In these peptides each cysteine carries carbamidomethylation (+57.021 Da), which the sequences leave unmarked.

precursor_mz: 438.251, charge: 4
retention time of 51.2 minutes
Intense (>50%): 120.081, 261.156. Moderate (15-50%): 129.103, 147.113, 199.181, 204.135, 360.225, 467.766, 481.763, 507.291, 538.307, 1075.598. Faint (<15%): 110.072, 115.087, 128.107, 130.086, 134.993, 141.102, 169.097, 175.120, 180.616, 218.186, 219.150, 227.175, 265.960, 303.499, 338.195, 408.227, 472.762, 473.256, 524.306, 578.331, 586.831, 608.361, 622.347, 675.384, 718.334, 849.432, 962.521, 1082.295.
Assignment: IINIHHSFLPAFVGGK [0.99]
Mods: none
Calculated mass: 1748.9726 Da
Intensity explained: 83%
Order not shown by the fragments: N3-S7
Interpreted peaks:
110.072	Imm-H
120.081	Imm-F
129.103	y1-H2O+
130.086	y1-NH3+
141.102	internal PA-CO
147.113	y1+
169.097	internal PA
180.616	y4++
199.181	a2+
204.135	y2+
227.175	b2+
261.156	y3+
338.195	y7++
360.225	y4+
408.227	b7++
472.762	b8-H2O++
473.256	b8-NH3++
481.763	b8++
507.291	y5+
538.307	b9++
578.331	y6+
586.831	b10++
622.347	b11++
675.384	y7+
962.521	b8+
1075.598	b9+

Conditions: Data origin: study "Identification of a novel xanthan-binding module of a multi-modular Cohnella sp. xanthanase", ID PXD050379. The sample is from Cohnella sp. Experimental condition: strain: 56 VKM B-36720; genome: JAZDQE000000000; material: culture supernatant (secretome); extract: in-gel tryptic digest. The sample was digested using trypsin. Fragmentation was carried out by HCD, with Q Exactive HF as the instrument.